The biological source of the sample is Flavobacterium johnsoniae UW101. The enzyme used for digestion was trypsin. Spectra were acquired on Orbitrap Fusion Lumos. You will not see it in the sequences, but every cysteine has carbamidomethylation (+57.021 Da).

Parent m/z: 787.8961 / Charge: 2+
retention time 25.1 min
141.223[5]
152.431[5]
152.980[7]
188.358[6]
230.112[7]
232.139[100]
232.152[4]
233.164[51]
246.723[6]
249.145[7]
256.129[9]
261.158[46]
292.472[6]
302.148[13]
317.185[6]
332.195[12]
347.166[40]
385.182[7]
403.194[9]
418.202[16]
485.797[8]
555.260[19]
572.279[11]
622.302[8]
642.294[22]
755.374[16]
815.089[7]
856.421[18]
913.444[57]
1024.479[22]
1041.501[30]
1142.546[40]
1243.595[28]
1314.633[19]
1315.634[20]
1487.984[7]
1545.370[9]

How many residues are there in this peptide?
15 residues long.

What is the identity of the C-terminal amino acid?
Arginine, R.

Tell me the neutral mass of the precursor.
Take the m/z, subtract 1.00728, multiply what remains by 2, and you get 1573.778 Da.

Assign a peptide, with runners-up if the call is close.
IFATTQGTLSHAN[+0.9840]GR - confident, 99%

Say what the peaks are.
  232.139 y2
  913.444 y9
  233.164 a2
  261.158 b2
  347.166 y3
  1142.546 y11
  1041.501 y10
  1243.595 y12
  1024.479 y10-NH3
  642.294 y6
  1315.634 y13 M+1
  1314.633 y13
  555.260 y5
  856.421 y8
  418.202 y4
  755.374 y7
  332.195 b3
  622.302 y12 2+
  230.112 internal TQ

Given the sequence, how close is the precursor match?
A theoretical m/z of 787.8997 puts the error at -4.6 ppm.